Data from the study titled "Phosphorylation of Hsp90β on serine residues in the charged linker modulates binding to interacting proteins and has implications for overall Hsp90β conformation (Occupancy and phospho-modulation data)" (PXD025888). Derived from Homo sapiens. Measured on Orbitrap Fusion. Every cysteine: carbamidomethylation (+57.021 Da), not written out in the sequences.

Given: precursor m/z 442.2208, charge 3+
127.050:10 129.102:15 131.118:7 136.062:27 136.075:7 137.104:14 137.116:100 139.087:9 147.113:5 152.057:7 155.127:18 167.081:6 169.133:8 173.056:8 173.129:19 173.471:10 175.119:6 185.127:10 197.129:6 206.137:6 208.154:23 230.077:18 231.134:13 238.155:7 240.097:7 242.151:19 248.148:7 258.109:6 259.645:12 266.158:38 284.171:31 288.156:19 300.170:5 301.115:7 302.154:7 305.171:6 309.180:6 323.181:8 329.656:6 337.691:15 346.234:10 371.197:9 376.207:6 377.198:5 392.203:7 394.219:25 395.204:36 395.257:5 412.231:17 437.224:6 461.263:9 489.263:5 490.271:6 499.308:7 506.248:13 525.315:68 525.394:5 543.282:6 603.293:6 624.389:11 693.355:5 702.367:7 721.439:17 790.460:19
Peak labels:
  155.127 y1 +K[Label:13C(6)15N(2)]
  284.171 y2 +E
  412.231 y3 +Q
  525.315 y4 +L
  624.389 y5 +V
  721.439 y6 +P
  230.077 b3 +GGD
  301.115 b4 +A
  437.224 b5 +K[Label:13C(6)15N(2)]
  137.116 y1-H2O
  266.158 y2-H2O
  394.219 y3-H2O
  395.204 y3-NH3
  790.460 y7-H3PO4
  499.308 y9-H3PO4^2
  506.248 b6-H3PO4
  603.293 b7-H3PO4
  302.154 b7-H3PO4^2
  702.367 b8-H3PO4
  169.133 internal PV-CO
  173.056 internal GD
  197.129 internal PV
  208.154 internal AK[Label:13C(6)15N(2)]
  240.097 internal QE-H2O
  242.151 internal LQ
  258.109 internal QE
  323.181 internal DAK[Label:13C(6)15N(2)]
  371.197 internal LQE
Interpretation: GGDAK[Label:13C(6)15N(2)]S[Phospho]PVLQEK[Label:13C(6)15N(2)] 0.99
Mods: a heavy SILAC label on K5, phosphorylation on S6 and a heavy SILAC label on K12 | Monoisotopic mass: 1323.6406 Da | Precursor error: -0.1 ppm | Share of listed intensity explained: 63% | Bond coverage: 9 of 11 | Species: Homo sapiens | Residues whose order the peaks leave open: G1-D3